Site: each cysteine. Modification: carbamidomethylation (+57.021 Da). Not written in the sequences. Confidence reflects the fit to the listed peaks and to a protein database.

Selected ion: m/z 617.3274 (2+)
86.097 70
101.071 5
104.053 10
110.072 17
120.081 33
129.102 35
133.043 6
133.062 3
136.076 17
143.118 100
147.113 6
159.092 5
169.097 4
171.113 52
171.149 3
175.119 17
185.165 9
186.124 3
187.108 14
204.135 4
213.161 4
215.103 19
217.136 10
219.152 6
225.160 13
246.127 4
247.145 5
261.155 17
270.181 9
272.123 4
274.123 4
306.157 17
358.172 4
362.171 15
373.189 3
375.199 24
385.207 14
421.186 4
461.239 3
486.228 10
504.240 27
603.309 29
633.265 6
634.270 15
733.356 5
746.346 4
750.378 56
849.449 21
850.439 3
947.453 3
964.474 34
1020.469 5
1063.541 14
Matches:
- GIVDVFVENGGK (confidence 99%)
Modifications: none
Elemental formula: C55H88N14O18
Theoretical neutral mass: 1232.6401 Da
Mass error: +0.1 ppm
Matched intensity: 78%
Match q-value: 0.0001
Precursor neutral mass: 1232.640 Da
Stretches of unproven order: G1-I2
Fragment assignments:
147.113: y1
204.135: y2
261.155: y3
375.199: y4
504.240: y5
603.309: y6
750.378: y7
849.449: y8
964.474: y9
1063.541: y10
171.113: b2
270.181: b3
385.207: b4
129.102: y1-H2O
186.124: y2-H2O
187.108: y2-NH3
358.172: y4-NH3
486.228: y5-H2O
733.356: y7-NH3
947.453: y9-NH3
143.118: a2
185.165: int(IV-CO)
213.161: int(IV)
215.103: int(VD)
247.145: int(VF)
362.171: int(DVF)
461.239: int(VDVF)
86.097: immonium L/I
120.081: immonium F

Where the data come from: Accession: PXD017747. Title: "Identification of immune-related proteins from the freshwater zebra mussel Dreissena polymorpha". Sample species: Dreissena polymorpha. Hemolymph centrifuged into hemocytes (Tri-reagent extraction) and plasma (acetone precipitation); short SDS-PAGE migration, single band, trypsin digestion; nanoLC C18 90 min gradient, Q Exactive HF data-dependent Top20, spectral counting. Peptides were produced with trypsin as the protease. Instrument: Q Exactive HF.